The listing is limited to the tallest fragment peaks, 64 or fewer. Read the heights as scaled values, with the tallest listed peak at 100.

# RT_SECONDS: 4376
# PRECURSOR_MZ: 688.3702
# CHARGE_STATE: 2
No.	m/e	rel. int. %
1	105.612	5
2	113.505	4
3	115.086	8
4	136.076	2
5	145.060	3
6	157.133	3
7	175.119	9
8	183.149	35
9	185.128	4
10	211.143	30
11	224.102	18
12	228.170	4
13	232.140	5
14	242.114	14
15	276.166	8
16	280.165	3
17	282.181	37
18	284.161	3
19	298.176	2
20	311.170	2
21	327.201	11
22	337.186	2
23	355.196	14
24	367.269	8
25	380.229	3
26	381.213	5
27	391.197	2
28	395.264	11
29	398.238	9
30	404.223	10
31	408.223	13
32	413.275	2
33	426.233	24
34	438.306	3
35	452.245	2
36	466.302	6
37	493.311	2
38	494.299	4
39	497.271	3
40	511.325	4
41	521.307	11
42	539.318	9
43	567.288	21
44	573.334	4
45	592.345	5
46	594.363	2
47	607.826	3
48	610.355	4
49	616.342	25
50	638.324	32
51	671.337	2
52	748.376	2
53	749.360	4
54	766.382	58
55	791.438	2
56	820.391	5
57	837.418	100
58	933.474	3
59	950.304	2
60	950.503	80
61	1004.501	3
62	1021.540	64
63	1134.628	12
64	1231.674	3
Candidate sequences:
#1 GSPLALAQAYQTR - very strong
Mods: none
Formula: C60H98N18O19
Matched intensity: 91%
Bond coverage: 11 of 12
Order taken from the database: G1-S2
Fragment ions: {"imm. Y": 136.076, "b(2)": 145.060, "int LA-CO": 157.133, "y(1)": 175.119, "int PL-CO": 183.149, "int LA": 185.128, "int PL": 211.143, "b(3)-H2O": 224.102, "b(3)": 242.114, "y(2)": 276.166, "int SPL-H2O": 280.165, "int PLA": 282.181, "int SPL": 298.176, "a(4)": 327.201, "b(4)-H2O": 337.186, "b(4)": 355.196, "int PLAL": 395.264, "a(5)": 398.238, "y(3)": 404.223, "b(5)-H2O": 408.223, "b(5)": 426.233, "int PLALA": 466.302, "a(6)": 511.325, "b(6)-H2O": 521.307, "b(6)": 539.318, "y(4)": 567.288, "b(7)-H2O": 592.345, "int PLALAQ": 594.363, "y(11)-NH3^2": 607.826, "b(7)": 610.355, "y(11)^2": 616.342, "y(5)": 638.324, "y(6)-H2O": 748.376, "y(6)-NH3": 749.360, "y(6)": 766.382, "b(9)-H2O": 791.438, "y(7)-NH3": 820.391, "y(7)": 837.418, "y(8)-NH3": 933.474, "y(8)": 950.503, "y(9)": 1021.540, "y(10)": 1134.628, "y(11)": 1231.674}

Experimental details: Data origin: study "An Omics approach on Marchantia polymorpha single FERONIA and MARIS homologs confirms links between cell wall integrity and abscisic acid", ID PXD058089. Source organism: Marchantia polymorpha. Conditions of this sample: run type: fraction series; material: thallus with rhizoids; pooled conditions: Tak-1, Tak-2, Mpfer-1, Mpmri-1; extract: strong cation exchange fractionation; fraction: SCX fraction 6. The enzyme used for digestion was trypsin. MS2 spectra: HCD, acquired on Q Exactive Plus.